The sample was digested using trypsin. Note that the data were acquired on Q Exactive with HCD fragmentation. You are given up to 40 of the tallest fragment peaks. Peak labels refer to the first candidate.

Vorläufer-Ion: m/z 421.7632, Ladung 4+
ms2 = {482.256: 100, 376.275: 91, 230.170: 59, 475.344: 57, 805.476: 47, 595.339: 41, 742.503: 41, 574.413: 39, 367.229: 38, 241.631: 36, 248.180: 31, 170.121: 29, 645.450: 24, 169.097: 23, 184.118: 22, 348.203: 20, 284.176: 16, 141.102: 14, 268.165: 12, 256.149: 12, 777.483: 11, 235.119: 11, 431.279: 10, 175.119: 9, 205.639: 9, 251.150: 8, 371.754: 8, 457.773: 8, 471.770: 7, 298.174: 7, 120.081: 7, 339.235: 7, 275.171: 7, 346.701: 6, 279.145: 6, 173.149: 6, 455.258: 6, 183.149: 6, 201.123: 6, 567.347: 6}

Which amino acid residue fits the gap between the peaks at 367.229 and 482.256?
The spacing comes out at 115.027. That corresponds to aspartate (D), residue mass 115.027.

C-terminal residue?
Lysine, i.e. K.

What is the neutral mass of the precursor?
Neutral mass = 4 × (m/z − 1.00728) = 1683.024 Da.

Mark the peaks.
* 376.28 = y1
* 475.34 = y2
* 574.41 = y3
* 645.45 = y4
* 742.50 = y5
* 371.75 = y5++
* 367.23 = b1
* 184.12 = b1++
* 482.26 = b2
* 241.63 = b2++
* 595.34 = b3
* 298.17 = b3++
* 346.70 = b4++
* 805.48 = b5
* 471.77 = b6++
* 339.24 = a1
* 567.35 = a3
* 777.48 = a5
* 141.10 = internal-PA-CO
* 169.10 = internal-PA
* 235.12 = internal-HP
* 251.15 = internal-LH
* 268.17 = internal-PAV
* 348.20 = internal-PLH
* 230.17 = intact tag

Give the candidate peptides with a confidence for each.
[TMT6plex]-HDLPLHPAVVK[TMT6plex] [99%]

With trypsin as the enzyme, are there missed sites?
Count: 0.